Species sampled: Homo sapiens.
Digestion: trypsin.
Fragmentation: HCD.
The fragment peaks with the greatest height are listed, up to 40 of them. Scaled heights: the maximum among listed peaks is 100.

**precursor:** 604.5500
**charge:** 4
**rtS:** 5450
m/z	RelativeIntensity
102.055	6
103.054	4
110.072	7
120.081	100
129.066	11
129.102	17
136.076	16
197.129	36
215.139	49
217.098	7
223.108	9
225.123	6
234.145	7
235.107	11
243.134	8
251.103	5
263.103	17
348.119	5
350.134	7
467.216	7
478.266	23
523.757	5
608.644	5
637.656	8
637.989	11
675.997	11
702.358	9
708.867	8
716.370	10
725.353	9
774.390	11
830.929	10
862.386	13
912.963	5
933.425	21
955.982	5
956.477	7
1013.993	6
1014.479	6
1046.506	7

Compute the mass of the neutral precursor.
2414.171 Da, where the mass equals 4 times (m/z − 1.00728).

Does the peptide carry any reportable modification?
Yes. Modification(s): carbamidomethylation on C14.

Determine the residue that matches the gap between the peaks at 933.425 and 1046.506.
The match is leucine or isoleucine (L/I): gap 113.081, residue mass 113.084.

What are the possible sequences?
EIFDSYIMKELLAC(+57.02)SHPFSK
Est. probability: 99%

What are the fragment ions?
234.15 (y2) | 478.27 (y4) | 702.36 (y6) | 862.39 (y7) | 933.43 (y8) | 467.22 (y8²⁺) | 1046.51 (y9) | 523.76 (y9²⁺) | 708.87 (y12²⁺) | 774.39 (y13²⁺) | 830.93 (y14²⁺) | 608.64 (y15³⁺) | 955.98 (y16²⁺) | 637.66 (y16³⁺) | 676.00 (y17³⁺) | 243.13 (b2) | 129.10 (y1-H2O) | 225.12 (b2-H2O) | 102.06 (a1) | 215.14 (a2) | 217.10 (internal FS-H2O) | 223.11 (internal SY-CO) | 235.11 (internal FS) | 251.10 (internal SY) | 263.10 (internal FD) | 350.13 (internal FDS) | 110.07 (Imm-H) | 120.08 (Imm-F) | 136.08 (Imm-Y) | 637.99 (y16³⁺ iso1) | 956.48 (y16²⁺ iso1)

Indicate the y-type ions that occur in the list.
y2, y4, y6, y7, y8, y9, y12, y13, y14, y15, y16 and y17.

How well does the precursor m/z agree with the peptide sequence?
The computed m/z is 604.5485; the error is therefore +2.4 ppm.

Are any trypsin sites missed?
Count: 1. Location: after K9.

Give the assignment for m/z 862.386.
The m/z 862.386 peak is y7, meaning the last 7 residues (CSHPFSK), charge 1+.